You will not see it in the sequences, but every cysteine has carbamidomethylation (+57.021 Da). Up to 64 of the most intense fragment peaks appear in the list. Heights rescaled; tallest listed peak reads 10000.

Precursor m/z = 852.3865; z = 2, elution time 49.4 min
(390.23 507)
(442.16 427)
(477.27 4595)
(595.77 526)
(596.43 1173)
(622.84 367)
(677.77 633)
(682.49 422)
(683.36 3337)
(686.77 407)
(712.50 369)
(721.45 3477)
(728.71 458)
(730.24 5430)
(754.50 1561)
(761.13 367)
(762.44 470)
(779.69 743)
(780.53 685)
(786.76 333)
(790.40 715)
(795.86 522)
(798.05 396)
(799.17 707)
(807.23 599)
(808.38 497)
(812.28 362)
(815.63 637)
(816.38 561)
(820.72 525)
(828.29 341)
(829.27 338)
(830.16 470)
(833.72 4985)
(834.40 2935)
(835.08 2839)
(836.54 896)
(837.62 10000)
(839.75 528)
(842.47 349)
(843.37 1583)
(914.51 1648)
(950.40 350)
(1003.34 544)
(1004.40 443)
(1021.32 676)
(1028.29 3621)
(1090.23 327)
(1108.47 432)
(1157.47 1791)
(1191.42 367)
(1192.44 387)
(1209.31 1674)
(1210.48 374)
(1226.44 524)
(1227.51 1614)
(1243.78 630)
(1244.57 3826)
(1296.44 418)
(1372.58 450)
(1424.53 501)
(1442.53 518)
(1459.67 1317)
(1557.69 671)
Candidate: IMSQSENCASLSQDK[+6.0201] (99%)
Calculated mass: 1702.7598 Da; Cleavages seen: 10 of 14; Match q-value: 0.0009; Neutral mass: 1702.758 Da; Order not shown by the fragments: L11-K15
Interpreted peaks: y5+ = 596.43 | y6+ = 683.36 | y7+ = 754.50 | y8+ = 914.51 | y9+ = 1028.29 | y10+ = 1157.47 | y11+ = 1244.57 | y11++ = 622.84 | y12+ = 1372.58 | y13+ = 1459.67 | y13++ = 730.24 | y14++ = 795.86 | b7+ = 790.40 | b8+ = 950.40 | b9+ = 1021.32 | b10+ = 1108.47 | y11-H2O+ = 1226.44 | y11-NH3+ = 1227.51 | y13-H2O++ = 721.45 | b4-H2O+ = 442.16 | b9-H2O+ = 1003.34 | a7+ = 762.44 | prec-H2O++ = 843.37

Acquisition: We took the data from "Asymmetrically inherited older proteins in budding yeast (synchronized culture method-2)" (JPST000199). Species of origin: Saccharomyces cerevisiae. Recorded for this sample: run type: fraction series; material: daughter cells; time: one synchronized cell cycle from virgin G1 cells; fraction: 4. Proteolysis: trypsin. Recorded on LTQ Orbitrap. The fragment scans are low resolution (about ±0.5 m/z).